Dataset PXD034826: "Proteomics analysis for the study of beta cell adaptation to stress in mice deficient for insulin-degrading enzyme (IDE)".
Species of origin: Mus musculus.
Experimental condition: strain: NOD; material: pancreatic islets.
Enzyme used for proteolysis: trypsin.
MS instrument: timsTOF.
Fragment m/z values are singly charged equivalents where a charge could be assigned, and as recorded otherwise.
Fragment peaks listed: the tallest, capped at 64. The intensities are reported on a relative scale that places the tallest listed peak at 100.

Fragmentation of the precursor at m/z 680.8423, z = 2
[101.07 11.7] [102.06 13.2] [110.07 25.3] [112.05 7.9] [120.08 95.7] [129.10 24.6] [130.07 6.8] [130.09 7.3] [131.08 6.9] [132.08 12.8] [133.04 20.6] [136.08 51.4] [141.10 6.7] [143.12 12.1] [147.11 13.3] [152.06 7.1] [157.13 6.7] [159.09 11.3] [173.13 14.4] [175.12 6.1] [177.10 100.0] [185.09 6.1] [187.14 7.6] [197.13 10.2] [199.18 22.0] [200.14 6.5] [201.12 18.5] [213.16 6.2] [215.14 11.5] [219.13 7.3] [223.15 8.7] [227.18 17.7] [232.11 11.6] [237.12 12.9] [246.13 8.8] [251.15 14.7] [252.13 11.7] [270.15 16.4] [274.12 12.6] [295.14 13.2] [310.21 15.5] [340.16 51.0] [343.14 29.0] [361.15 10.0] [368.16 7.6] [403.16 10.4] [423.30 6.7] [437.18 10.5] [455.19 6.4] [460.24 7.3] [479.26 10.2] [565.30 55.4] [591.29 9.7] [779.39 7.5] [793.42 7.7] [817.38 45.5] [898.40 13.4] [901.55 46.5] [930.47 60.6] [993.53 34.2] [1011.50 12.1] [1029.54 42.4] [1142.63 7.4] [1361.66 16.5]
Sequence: [+57.0215]-FYSLLDPSYAK (prob. 70%)
Fragment matches: immonium F = 120.08, y1-H2O = 129.10, y1-NH3 = 130.09, immonium Y = 136.08, y1 = 147.11, a1 = 177.10, y2-H2O = 200.14, y2-NH3 = 201.12, a2 = 340.16, b2 = 368.16, b3-H2O = 437.18, b3 = 455.19, y5 = 565.30, y7 = 793.42, y9 = 993.53